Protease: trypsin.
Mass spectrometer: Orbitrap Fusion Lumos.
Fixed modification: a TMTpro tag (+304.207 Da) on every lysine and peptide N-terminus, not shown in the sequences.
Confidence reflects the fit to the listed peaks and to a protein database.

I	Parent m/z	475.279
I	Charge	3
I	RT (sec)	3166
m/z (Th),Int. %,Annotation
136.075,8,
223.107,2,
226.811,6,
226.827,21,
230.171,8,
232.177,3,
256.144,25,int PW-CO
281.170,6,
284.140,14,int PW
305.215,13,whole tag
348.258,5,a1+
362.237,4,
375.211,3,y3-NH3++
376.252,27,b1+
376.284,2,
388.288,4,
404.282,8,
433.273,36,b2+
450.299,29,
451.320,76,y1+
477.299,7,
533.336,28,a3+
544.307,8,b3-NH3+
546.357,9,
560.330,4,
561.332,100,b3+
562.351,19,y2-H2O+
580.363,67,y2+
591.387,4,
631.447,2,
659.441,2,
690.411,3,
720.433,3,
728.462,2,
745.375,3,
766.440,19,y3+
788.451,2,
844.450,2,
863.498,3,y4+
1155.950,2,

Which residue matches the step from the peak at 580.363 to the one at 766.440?
A gap of 186.077 fits tryptophan (W), residue mass 186.079.

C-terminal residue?
Lysine, i.e. K.

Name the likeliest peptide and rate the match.
AGQPWEK
How sure: confident
Competing matches: none in contention